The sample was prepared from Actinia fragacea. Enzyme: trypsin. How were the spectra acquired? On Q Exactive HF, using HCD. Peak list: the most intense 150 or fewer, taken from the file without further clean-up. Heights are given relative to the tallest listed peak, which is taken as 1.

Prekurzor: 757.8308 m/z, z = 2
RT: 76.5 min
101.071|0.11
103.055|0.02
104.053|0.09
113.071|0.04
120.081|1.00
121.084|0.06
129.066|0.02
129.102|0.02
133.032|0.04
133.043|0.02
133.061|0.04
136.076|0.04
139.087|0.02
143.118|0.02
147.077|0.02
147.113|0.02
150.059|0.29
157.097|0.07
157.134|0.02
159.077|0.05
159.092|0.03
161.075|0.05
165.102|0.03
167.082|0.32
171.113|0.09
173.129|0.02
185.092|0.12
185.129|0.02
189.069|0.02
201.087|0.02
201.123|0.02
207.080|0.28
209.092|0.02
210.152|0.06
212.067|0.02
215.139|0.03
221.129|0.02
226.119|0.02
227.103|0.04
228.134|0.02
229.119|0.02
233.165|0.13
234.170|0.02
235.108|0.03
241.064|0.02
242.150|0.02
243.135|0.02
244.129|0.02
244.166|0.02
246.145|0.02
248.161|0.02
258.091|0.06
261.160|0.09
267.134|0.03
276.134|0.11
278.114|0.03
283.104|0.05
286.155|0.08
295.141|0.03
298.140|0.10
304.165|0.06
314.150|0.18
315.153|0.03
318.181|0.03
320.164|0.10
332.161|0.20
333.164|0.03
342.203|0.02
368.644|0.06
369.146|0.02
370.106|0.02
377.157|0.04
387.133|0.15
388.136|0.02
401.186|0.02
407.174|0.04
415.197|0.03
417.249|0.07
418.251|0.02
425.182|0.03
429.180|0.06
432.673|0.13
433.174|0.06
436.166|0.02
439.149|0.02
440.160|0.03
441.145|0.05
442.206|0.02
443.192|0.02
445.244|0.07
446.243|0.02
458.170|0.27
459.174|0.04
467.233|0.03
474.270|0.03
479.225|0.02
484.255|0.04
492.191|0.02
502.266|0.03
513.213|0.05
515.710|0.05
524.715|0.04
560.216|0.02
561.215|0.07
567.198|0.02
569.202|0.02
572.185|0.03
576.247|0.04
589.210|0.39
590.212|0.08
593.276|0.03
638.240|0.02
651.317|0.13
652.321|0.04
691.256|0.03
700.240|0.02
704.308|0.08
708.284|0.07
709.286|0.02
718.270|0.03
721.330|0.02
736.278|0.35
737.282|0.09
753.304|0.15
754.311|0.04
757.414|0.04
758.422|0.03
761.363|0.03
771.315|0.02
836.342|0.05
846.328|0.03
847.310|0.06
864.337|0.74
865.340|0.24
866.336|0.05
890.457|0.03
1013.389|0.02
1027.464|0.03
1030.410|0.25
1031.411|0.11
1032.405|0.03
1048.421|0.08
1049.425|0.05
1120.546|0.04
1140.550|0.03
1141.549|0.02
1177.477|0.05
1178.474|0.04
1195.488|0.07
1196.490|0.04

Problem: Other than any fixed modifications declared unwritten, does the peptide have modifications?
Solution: Yes, carbamidomethylation on C1.

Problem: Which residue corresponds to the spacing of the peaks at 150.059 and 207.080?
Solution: Gap 57.021: glycine (G), residue mass 57.021.

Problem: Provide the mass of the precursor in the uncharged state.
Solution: With 1.00728 as the proton mass, (m/z − 1.00728) × 2 = 1513.647 Da.

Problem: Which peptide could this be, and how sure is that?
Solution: C[+57.0215]PEAMFQPSFLGM
Match confidence: 99%

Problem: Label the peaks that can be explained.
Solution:
* 150.059 = y1
* 207.080 = y2
* 320.164 = y3
* 467.233 = y4
* 651.317 = y6
* 258.091 = b2
* 387.133 = b3
* 458.170 = b4
* 589.210 = b5
* 736.278 = b6
* 864.337 = b7
* 1048.421 = b9
* 1195.488 = b10
* 189.069 = y2-H2O
* 761.363 = y7-H2O
* 440.160 = b4-H2O
* 718.270 = b6-H2O
* 846.328 = b7-H2O
* 847.310 = b7-NH3
* 1030.410 = b9-H2O
* 1177.477 = b10-H2O
* 133.043 = a1
* 561.215 = a5
* 708.284 = a6
* 836.342 = a7
* 143.118 = internal LG-CO
* 157.097 = internal PS-CO
* 167.082 = internal PS-H2O
* 171.113 = internal LG
* 185.092 = internal PS
* 201.087 = internal EA
* 209.092 = internal PE-H2O
* 226.119 = internal QP
* 227.103 = internal PE
* 233.165 = internal FL-CO
* 235.108 = internal SF
* 261.160 = internal FL
* 276.134 = internal FQ
* 298.140 = internal PEA
* 314.150 = internal PSF-H2O
* 318.181 = internal FLG
* 332.161 = internal PSF
* 407.174 = internal MFQ
* 429.180 = internal PEAM
* 445.244 = internal PSFL
* 502.266 = internal PSFLG
* 576.247 = internal PEAMF
* 704.308 = internal PEAMFQ
* 101.071 = immonium Q
* 104.053 = immonium M
* 120.081 = immonium F
* 121.084 = immonium F isotope
* 234.170 = internal FL-CO isotope
* 315.153 = internal PSF-H2O isotope
* 333.164 = internal PSF isotope
* 388.136 = b3 isotope
* 446.243 = internal PSFL isotope
* 459.174 = b4 isotope
* 590.212 = b5 isotope
* 652.321 = y6 isotope
* 709.286 = a6 isotope
* 737.282 = b6 isotope
* 865.340 = b7 isotope
* 866.336 = b7 2nd isotope
* 1031.411 = b9-H2O isotope
* 1049.425 = b9 isotope
* 1178.474 = b10-H2O isotope
* 1196.490 = b10 isotope

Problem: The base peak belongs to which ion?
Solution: Peak at m/z 120.081, assigned immonium F: the immonium ion of phenylalanine.